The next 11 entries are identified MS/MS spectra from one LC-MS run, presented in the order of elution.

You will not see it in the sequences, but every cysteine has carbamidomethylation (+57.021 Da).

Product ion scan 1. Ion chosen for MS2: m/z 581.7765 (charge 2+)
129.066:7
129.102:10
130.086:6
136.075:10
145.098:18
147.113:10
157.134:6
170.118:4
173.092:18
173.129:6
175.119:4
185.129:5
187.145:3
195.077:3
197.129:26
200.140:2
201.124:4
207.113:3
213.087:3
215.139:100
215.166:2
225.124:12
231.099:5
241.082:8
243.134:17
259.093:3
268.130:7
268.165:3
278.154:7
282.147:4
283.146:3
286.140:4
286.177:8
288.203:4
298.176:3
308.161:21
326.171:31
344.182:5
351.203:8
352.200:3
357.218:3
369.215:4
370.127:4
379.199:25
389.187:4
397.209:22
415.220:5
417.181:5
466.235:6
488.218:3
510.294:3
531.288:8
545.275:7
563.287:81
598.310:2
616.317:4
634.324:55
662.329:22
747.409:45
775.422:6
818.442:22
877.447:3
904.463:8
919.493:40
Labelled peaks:
ion	m/z
y1 +R	175.12
y2 +L	288.20
y4 +NE	531.29
y5 +M	662.33
y6 +I	775.42
y7 +E	904.46
b2 +EE	259.09
b2-H2O	241.08
b3-H2O	370.13
a2	231.10
Peptide matches:
1) EEEIMNELR (0.90)
Modified residues: none | Chemical formula: C47H79N13O19S | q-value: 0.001

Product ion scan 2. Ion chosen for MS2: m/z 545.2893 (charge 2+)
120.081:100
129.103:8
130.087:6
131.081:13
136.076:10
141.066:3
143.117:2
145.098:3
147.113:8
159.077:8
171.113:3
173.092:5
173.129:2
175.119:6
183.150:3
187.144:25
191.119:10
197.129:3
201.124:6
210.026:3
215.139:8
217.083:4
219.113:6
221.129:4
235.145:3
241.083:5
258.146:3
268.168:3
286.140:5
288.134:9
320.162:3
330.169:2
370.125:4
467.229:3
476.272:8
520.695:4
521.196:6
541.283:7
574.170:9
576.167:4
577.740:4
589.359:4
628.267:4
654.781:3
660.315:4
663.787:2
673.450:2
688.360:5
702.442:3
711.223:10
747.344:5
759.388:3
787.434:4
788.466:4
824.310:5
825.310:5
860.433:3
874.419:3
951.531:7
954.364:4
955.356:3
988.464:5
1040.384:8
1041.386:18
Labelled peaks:
ion	m/z
y1 +K	147.11
y4 +SLE	476.27
y5 +I	589.36
y6 +L	702.44
y1-H2O	129.10
y1-NH3	130.09
y2-H2O	258.15
b2-H2O	241.08
b3-H2O	370.13
Peptide matches:
1) EEELISLEK (0.90)
Modified residues: none | Chemical formula: C47H80N10O19 | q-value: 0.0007

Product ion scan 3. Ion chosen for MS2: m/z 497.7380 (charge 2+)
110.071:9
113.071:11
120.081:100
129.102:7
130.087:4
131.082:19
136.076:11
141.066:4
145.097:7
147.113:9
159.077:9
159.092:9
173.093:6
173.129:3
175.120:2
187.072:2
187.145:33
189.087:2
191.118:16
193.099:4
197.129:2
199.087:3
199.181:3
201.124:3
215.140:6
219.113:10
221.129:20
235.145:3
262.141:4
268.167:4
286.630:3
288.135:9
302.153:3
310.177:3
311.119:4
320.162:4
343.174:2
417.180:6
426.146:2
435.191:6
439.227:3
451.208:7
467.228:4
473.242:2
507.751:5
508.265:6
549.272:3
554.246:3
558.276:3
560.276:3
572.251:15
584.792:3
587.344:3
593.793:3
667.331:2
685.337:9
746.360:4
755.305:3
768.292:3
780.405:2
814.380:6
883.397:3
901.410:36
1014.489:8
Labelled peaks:
ion	m/z
y1 +K	147.11
y2 +Y	310.18
y3 +Y	473.24
y4 +S	560.28
y5 +W	746.36
y1-H2O	129.10
y1-NH3	130.09
a2	221.13
imm(F)	120.08
imm(Y)	136.08
imm(W)	159.09
Peptide matches:
1) TFWSYYK (0.98)
Modified residues: none | Chemical formula: C51H63N9O12 | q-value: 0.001

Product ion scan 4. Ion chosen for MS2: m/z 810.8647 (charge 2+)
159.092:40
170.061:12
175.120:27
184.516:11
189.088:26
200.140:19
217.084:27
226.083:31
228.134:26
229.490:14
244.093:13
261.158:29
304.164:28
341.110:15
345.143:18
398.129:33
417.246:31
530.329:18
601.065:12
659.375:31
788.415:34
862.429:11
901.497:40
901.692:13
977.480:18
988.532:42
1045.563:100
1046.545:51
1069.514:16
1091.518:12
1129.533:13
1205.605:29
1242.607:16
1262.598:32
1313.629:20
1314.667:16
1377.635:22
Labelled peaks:
ion	m/z
y1 +R	175.12
y2 +E	304.16
y3 +I	417.25
y4 +L	530.33
y5 +E	659.38
y6 +E	788.42
y7 +L	901.50
y8 +S	988.53
y9 +G	1045.56
y10 +C	1205.61
y11 +G	1262.60
y12 +D	1377.64
b2 +EN	244.09
b2-H2O	226.08
b3-H2O	341.11
b4-H2O	398.13
Peptide matches:
1) ENDGCGSLEELIER (0.99)
Modified residues: only the fixed ones | Chemical formula: C64H105N19O28S | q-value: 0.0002

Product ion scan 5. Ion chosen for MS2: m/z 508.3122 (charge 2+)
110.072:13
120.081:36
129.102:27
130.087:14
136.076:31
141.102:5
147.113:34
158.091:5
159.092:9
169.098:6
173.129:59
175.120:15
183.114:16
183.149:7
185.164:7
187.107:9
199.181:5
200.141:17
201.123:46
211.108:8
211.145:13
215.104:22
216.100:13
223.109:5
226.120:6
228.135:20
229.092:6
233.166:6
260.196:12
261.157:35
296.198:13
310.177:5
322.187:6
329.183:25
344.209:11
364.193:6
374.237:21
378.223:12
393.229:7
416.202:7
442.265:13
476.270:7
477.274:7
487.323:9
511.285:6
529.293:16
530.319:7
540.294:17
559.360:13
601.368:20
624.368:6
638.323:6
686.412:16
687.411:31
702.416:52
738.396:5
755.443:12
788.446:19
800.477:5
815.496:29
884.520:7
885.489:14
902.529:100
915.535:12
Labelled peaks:
ion	m/z
y1 +K	147.11
y2 +N	261.16
y3 +I	374.24
y4 +L	487.32
y5 +N	601.37
y6 +T	702.42
y7 +I	815.50
y8 +S	902.53
b2 +IS	201.12
b5 +ITN	529.29
y1-H2O	129.10
y1-NH3	130.09
y8-H2O	884.52
y8-NH3	885.49
b2-H2O	183.11
b3-H2O	296.20
b5-H2O	511.29
b6-H2O	624.37
a2	173.13
int(NL-CO)	200.14
int(NL)	228.14
int(ITN)	329.18
int(ITNL)	442.27
Peptide matches:
1) ISITNLINK (0.99)
Modified residues: none | Chemical formula: C45H82N12O14 | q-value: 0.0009

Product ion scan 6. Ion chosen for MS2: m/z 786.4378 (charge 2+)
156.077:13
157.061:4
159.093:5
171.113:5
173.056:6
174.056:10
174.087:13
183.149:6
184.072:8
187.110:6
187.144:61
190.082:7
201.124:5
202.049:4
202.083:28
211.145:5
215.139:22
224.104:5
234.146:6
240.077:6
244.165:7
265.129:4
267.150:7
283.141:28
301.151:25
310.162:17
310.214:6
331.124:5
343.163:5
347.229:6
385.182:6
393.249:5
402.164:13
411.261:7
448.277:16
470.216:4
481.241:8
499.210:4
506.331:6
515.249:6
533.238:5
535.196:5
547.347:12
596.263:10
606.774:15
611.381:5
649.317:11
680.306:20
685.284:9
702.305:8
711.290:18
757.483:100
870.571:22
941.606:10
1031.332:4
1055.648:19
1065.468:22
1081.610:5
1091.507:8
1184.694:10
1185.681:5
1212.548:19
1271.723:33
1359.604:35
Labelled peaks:
ion	m/z
y2 +SK	234.15
y3 +L	347.23
y4 +T	448.28
y5 +V	547.35
y7 +PI	757.48
y8 +I	870.57
y9 +A	941.61
y10 +N	1055.65
y11 +E	1184.69
y12 +S	1271.72
b2 +NS	202.08
b3 +V	301.15
b7	702.31
b2-H2O	184.07
b3-H2O	283.14
b5-H2O	499.21
b7-NH3	685.28
a2	174.09
int(IP-CO)	183.15
int(TL-CO)	187.14
int(VT)	201.12
int(IP)	211.15
int(TL)	215.14
int(PIV)	310.21
int(SEN)	331.12
int(SENA)	402.16
int(PIVT)	411.26
int(PIVTLS)	611.38
Peptide matches:
1) NSVSENAIPIVTLSK (0.99)
Modified residues: none | Chemical formula: C68H118N18O24 | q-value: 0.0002

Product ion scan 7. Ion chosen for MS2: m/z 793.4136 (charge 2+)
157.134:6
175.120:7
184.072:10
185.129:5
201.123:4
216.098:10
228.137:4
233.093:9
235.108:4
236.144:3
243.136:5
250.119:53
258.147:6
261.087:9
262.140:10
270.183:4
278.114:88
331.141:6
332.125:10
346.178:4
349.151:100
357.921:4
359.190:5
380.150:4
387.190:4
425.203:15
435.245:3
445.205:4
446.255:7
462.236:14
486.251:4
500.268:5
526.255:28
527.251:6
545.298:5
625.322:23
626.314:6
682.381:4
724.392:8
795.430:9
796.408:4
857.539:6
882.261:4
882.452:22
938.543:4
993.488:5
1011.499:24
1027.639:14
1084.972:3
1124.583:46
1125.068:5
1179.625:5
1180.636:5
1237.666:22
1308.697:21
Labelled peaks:
ion	m/z
y2 +DK	262.14
y3 +Y	425.20
y4 +T	526.26
y5 +V	625.32
y6 +V	724.39
y7 +A	795.43
y8 +S	882.45
y9 +E	1011.50
y10 +L	1124.58
y11 +I	1237.67
y12 +A	1308.70
b2 +NY	278.11
b3 +A	349.15
b4 +I	462.24
y9-H2O	993.49
b2-NH3	261.09
b3-H2O	331.14
b3-NH3	332.13
b4-NH3	445.21
a2	250.12
int(AI-CO)	157.13
int(AI)	185.13
int(VT)	201.12
int(YA)	235.11
int(LE)	243.14
int(SAV)	258.15
int(AVV)	270.18
int(ESAV)	387.19
Peptide matches:
1) NYAILESAVVTYDK (0.99)
Modified residues: none | Chemical formula: C72H112N16O24 | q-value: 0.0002

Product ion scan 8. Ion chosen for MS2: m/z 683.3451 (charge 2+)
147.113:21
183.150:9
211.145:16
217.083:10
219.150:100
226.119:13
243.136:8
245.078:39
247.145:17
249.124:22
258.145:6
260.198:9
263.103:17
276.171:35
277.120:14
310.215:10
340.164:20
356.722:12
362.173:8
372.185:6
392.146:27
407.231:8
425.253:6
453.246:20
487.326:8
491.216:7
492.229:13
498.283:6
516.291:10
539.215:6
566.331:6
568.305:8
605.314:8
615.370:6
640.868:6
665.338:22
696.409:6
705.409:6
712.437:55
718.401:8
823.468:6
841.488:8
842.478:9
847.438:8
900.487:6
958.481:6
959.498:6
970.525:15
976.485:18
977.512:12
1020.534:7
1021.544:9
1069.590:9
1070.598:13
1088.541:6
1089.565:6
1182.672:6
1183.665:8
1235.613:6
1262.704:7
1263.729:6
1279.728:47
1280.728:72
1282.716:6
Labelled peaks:
ion	m/z
y1 +K	147.11
y4 +TDE	492.23
y5 +L	605.31
y6 +L	718.40
y7 +E	847.44
y8 +E	976.49
y9 +L	1089.57
b2 +EF	277.12
y2-H2O	258.15
y8-H2O	958.48
a2	249.12
Peptide matches:
1) EFLEELLTDEK (0.90)
Modified residues: none | Chemical formula: C61H96N12O23 | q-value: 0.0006
Probably mixed in: VFDEFKPLVEEPQNLIK, charge 3, m/z 682.37; its peaks: b2 247.15, y2 260.20, b3 362.17, y4 487.33, b4 491.22, y6 712.44, y8 970.53, y9 1069.59, y10 1182.67, y11 1279.73

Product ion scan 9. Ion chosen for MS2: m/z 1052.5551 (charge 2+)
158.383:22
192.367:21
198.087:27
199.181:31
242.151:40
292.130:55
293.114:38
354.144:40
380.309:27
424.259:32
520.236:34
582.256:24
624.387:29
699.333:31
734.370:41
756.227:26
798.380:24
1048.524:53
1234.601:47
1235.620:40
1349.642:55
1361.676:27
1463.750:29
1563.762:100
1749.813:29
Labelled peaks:
ion	m/z
y5	520.24
y7 +TL	734.37
y10 +SNL	1048.52
y11 +W	1234.60
y12 +D	1349.64
y14 +TL	1563.76
b4-H2O	424.26
a2	199.18
int(LQ)	242.15
Peptide matches:
1) LLQSVTLDWSNLTLNSDGK (0.90)
Modified residues: none | Chemical formula: C92H150N24O32 | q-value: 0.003

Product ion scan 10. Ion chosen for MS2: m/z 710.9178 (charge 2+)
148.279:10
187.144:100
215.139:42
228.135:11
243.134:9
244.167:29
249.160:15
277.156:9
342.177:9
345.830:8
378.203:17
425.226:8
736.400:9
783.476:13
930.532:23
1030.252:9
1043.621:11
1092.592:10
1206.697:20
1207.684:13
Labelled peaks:
ion	m/z
y2 +PK	244.17
y7	783.48
y8 +F	930.53
y9 +L	1043.62
y10 +Y	1206.70
b2 +TI	215.14
b3 +Y	378.20
a2	187.14
int(NI)	228.14
int(IY-CO)	249.16
int(IY)	277.16
int(NNI)	342.18
Peptide matches:
1) TIYLFVNNIVPK (0.90)
Modified residues: none | Chemical formula: C69H109N15O17 | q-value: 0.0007

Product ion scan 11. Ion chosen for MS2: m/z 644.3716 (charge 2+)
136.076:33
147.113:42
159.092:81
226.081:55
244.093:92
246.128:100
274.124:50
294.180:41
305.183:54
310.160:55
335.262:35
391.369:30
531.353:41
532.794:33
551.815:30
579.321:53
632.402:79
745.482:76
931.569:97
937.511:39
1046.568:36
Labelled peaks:
ion	m/z
y1 +K	147.11
y3 +SA	305.18
y5 +LI	531.35
y6 +T	632.40
y7 +L	745.48
y8 +W	931.57
b2 +EN	244.09
b2-H2O	226.08
imm(W)	159.09
Peptide matches:
1) ENIWLTLISAK (0.99)
Modified residues: none | Chemical formula: C60H98N14O17 | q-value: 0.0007

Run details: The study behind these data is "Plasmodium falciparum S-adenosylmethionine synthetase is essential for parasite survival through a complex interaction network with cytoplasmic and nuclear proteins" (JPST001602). Cleaved with trypsin. For these spectra the fragmentation method was HCD.